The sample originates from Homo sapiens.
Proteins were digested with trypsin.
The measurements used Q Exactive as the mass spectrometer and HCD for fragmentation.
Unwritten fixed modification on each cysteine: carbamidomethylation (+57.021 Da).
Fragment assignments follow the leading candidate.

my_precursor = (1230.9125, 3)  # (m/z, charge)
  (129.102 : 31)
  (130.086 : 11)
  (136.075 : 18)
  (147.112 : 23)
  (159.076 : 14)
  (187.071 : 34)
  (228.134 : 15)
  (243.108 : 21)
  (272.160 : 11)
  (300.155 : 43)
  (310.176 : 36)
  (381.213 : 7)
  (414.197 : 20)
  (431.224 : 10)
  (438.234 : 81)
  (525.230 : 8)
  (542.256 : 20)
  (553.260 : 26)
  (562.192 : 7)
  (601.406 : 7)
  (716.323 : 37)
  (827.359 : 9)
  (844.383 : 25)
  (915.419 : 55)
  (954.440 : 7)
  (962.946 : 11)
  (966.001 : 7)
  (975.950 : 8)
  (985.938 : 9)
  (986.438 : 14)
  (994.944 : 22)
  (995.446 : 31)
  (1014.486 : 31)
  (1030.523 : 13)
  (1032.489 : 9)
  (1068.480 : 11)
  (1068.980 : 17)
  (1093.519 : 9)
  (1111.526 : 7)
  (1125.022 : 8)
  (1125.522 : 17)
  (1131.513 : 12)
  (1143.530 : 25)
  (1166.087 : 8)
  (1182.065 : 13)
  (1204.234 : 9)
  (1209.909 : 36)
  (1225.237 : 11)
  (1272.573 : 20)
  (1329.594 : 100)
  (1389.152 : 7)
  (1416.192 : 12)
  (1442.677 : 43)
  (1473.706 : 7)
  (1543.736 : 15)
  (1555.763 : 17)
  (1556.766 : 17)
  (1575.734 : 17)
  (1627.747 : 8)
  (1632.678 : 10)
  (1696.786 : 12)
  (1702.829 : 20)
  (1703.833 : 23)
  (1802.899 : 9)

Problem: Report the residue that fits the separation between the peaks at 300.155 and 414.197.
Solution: Between the peaks lies a gap of 114.042, matching asparagine (N), for which the residue mass is 114.043.

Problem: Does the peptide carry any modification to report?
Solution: Yes, the peptide is modified: oxidation on M7.

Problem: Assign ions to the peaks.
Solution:
y1	147.112
y2	310.176
y3	381.213
y4	438.234
y5	553.260
y6	716.323
y7	844.383
y8	915.419
y9	1014.486
y10	1143.530
y11	1272.573
y12	1329.594
y13	1442.677
y14	1555.763
y15	1702.829
b2	187.071
b3	300.155
b4	414.197
b5	542.256
b14	1632.678
b17^2	994.944
b18^2	1068.480
b19^2	1125.022
y1-H2O	129.102
y1-NH3	130.086
y7-NH3	827.359
y10-H2O	1125.522
b5-NH3	525.230
b17-H2O^2	985.938
b17-NH3^2	986.438
a2	159.076
a3	272.160
prec-NH3^3	1225.237
int IN	228.134
int NQ	243.108
immonium Y	136.075
b17^2+i	995.446
b18^2+i	1068.980
y14+i	1556.766
y15+i	1703.833

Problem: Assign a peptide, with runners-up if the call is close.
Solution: DAINQGM[Oxidation]DEELERDEKVFLLGEEVAQYDGAYK
Assignment confidence: almost certain

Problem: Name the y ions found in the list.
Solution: y1, y2, y3, y4, y5, y6, y7, y8, y9, y10, y11, y12, y13, y14 and y15.

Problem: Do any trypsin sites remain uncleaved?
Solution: 2, on the C-terminal side of R13 and K16.

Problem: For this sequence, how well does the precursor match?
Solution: That is an error of +3.1 ppm, since the calculated m/z is 1230.9087.